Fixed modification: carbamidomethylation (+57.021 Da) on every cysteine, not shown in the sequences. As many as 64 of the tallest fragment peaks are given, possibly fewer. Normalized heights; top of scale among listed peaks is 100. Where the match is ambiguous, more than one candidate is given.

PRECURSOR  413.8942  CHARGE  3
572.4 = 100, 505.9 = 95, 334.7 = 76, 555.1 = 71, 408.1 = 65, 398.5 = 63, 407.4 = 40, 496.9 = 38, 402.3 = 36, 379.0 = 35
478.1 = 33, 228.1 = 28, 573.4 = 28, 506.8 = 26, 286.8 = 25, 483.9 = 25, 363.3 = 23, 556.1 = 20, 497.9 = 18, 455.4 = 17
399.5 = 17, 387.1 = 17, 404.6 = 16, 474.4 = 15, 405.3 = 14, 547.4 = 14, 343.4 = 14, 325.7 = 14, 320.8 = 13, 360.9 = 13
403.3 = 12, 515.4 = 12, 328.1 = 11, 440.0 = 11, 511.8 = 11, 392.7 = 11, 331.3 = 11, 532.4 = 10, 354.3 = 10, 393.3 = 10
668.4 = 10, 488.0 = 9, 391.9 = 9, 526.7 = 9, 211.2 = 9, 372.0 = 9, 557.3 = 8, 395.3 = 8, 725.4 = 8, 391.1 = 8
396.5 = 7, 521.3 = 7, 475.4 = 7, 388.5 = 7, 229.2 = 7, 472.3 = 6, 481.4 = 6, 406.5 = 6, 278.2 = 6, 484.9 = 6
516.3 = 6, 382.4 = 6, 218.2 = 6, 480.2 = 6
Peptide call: HSEGSGLGLAIAK
ID confidence: secure, 99%
Mods: none
Chemical formula: C53H90N16O18
Calculated mass: 1238.6619 Da
Precursor mass error: -0.9 ppm
Matched intensity: 45%
Cleavages seen: 8 of 12
Observed mass: 1238.661 Da
Order not fixed by the main ion series: H1-S5
Explained peaks:
| m/z | ion |
|---|---|
| 218.2 | y_2 |
| 286.8 | y_6++ |
| 331.3 | y_3 |
| 334.7 | b_7++ |
| 343.4 | y_7++ |
| 354.3 | b_3 or b_8-H2O++ |
| 363.3 | b_8++ |
| 372.0 | y_8++ |
| 402.3 | y_4 |
| 403.3 | y_4 iso1 |
| 408.1 | precursor-H2O+++ |
| 455.4 | b_10++ |
| 480.2 | b_5-H2O |
| 511.8 | b_11++ |
| 515.4 | y_5 |
| 547.4 | b_12++ |
| 555.1 | b_6 |
| 556.1 | b_6 iso1 |
| 572.4 | y_6 |
| 573.4 | y_6 iso1 |
| 668.4 | b_7 or y_7-NH3 |
| 725.4 | b_8 |

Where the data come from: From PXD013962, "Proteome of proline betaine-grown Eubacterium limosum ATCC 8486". The specimen is from Eubacterium limosum. Sample conditions: strain: ATCC 8486; material: cells; medium: defined medium with 50 mM proline betaine; treatment: growth substrate proline betaine. Digestion enzyme: trypsin. Instrument of acquisition: Orbitrap Fusion. Fragment m/z values are accurate only to about 0.5.